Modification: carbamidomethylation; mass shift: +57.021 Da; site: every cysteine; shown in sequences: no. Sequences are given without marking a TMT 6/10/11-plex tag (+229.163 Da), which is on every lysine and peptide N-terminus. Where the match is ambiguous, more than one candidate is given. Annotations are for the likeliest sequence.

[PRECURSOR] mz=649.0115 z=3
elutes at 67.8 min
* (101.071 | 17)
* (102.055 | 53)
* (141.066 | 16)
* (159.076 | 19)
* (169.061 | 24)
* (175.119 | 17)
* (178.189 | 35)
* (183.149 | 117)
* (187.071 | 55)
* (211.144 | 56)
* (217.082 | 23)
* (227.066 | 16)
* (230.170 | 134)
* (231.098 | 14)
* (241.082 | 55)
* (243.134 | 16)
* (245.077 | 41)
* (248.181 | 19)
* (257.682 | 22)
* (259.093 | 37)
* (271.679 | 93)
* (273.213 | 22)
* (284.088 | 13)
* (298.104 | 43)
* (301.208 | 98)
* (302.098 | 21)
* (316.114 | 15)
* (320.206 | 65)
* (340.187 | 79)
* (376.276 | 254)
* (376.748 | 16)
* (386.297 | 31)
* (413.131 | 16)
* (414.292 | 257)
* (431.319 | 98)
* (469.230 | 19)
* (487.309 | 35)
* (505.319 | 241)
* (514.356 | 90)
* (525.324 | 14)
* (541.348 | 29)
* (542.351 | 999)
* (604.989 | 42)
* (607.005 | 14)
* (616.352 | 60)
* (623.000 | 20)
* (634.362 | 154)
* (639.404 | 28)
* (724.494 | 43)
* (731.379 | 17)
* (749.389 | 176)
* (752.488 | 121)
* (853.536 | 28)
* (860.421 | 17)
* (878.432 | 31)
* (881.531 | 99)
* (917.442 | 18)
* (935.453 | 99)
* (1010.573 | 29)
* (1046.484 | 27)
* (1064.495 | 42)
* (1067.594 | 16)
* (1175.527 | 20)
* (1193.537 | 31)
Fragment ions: [(101.07, "immonium Q"), (102.06, "immonium E"), (159.08, "int EG-28"), (169.06, "int EG-18"), (183.15, "int PL-28"), (187.07, "int EG"), (211.14, "int PL"), (217.08, "int ED-28"), (227.07, "int ED-18"), (230.17, "whole tag"), (231.10, "int EE-28"), (241.08, "int EE-18"), (243.13, "int LE"), (245.08, "int ED"), (259.09, "int EE"), (273.21, "a1"), (284.09, "int GED-18"), (298.10, "int EEG-18"), (301.21, "b1"), (302.10, "int GED"), (316.11, "int EEG"), (340.19, "int PLE"), (376.28, "y1"), (386.30, "a2"), (414.29, "b2"), (469.23, "int PLEE"), (487.31, "y2-18"), (505.32, "y2"), (514.36, "a3"), (525.32, "b3-17"), (542.35, "b3"), (616.35, "y3-18"), (634.36, "y3"), (639.40, "b4"), (724.49, "a5"), (731.38, "y4-18"), (749.39, "y4"), (752.49, "b5"), (853.54, "a6"), (860.42, "y5-18"), (878.43, "y5"), (881.53, "b6"), (917.44, "y6-18"), (935.45, "y6"), (1010.57, "b7"), (1046.48, "y7-18"), (1064.50, "y7"), (1067.59, "b8"), (1175.53, "y8-18"), (1193.54, "y8")]
Match: ALQPLEEGEDEEK [0.99]
Molecular formula: C78[13C]8H139N17[15N]2O31 | Calculated mass: 1944.0093 Da | Intensity explained: 89% | Bonds covered: 12 of 12 | Protein match: Major vault protein (MVP, Q14764) | Protein positions: 336-348 | Taxon: Homo sapiens

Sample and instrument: Organism: Homo sapiens. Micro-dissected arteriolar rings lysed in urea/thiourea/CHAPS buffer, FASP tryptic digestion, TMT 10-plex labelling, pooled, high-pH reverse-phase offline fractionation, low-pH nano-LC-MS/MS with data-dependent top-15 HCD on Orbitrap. Digestion: trypsin. How were the spectra acquired? On Q Exactive, using HCD.